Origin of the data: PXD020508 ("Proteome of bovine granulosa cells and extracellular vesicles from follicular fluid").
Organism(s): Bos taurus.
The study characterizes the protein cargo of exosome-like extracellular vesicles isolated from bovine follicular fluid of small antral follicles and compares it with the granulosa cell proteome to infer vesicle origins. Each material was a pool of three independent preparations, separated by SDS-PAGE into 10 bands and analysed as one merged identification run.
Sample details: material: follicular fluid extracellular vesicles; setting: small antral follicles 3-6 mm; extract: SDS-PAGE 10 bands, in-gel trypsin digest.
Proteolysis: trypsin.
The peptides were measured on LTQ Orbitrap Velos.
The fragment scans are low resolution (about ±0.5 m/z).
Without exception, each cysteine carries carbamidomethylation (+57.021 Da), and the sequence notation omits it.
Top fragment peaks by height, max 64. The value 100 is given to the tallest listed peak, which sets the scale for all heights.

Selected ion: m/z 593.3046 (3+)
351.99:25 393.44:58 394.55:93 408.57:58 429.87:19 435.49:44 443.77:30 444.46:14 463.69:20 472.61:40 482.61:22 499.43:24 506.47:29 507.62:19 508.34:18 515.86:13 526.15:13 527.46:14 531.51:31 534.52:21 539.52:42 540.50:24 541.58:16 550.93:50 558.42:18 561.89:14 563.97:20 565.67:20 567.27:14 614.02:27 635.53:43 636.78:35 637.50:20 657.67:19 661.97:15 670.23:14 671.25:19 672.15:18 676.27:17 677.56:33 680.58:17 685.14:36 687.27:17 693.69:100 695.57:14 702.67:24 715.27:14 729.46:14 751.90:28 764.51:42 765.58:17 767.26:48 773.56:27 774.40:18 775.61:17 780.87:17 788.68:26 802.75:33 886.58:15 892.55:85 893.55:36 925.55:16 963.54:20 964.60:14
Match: M[Oxidation]AVRNNLAGAEELFAR
Assignment confidence: secure
PTMs: oxidation on M1
Elemental formula: C75H124N24O24S
Theoretical neutral mass: 1776.8941 Da
Explained intensity: 43%
Backbone bonds with an ion: 10 of 15
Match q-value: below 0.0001
From protein: Clathrin heavy chain 1 (CLTC, P49951)
Location: 351-366
Observed mass: 1776.892 Da
Order not shown by the fragments: M1-N6
Ion assignments: 693.69 [b13++], 892.55 [y8], 393.44 [y3], 408.57 [b7++], 767.26 [b14++], 635.53 [y5], 764.51 [y6], 472.61 [b9++], 893.55 [y8 13C], 636.78 [b12++], 802.75 [b15++], 443.77 [b8++], 506.47 [y4], 351.99 [b6++], 482.61 [y9++], 963.54 [y9], 765.58 [y6 13C], 925.55 [b9-H2O], 886.58 [b8], 964.60 [y9 13C]